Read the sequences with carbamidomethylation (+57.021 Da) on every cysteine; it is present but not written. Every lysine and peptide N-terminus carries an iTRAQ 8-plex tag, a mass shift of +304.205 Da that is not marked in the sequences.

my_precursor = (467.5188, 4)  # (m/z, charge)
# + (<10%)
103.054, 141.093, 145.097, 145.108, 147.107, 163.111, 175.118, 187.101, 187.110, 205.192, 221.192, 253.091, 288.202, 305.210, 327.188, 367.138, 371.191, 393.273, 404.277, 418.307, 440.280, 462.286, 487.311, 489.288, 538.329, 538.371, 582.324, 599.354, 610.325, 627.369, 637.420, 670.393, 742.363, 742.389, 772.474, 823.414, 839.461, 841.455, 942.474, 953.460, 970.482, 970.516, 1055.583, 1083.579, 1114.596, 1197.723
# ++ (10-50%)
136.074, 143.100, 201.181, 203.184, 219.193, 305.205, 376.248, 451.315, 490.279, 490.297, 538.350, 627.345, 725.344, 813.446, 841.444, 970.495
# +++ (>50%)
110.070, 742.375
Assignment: ANHDVELFVSK (almost certain, 99%)
PTMs: only the fixed ones | Molecular formula: C70[13C]14H135N21[15N]2O24 | Calculated monoisotopic mass: 1866.0461 Da | Precursor mass error: +0.0 ppm | Matched intensity: 58% | Cleavages seen: 10 of 10 | Neutral mass: 1866.046 Da
Peak identities: 742.38 = b4, 110.07 = imm H, 970.50 = b6, 490.30 = b2, 451.32 = y1, 841.44 = b5, 538.35 = y2, 376.25 = b1, 627.35 = b3, 725.34 = b4-NH3, 813.45 = a5, 305.21 = whole tag, 1083.58 = b7, 440.28 = y5-H2O^2, 253.09 = internal HD, 637.42 = y3, 610.33 = b3-NH3, 599.35 = a3, 367.14 = internal NHD, 1055.58 = a7, 953.46 = b6-NH3

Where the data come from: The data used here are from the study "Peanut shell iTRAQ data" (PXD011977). The sample derives from Arachis hypogaea. Experimental condition: run type: fraction series; material: shell; extract: high-pH reversed-phase peptide fraction; itraq channels: mixed treatment conditions. The peptides result from digestion with trypsin. Data were collected on TripleTOF 5600.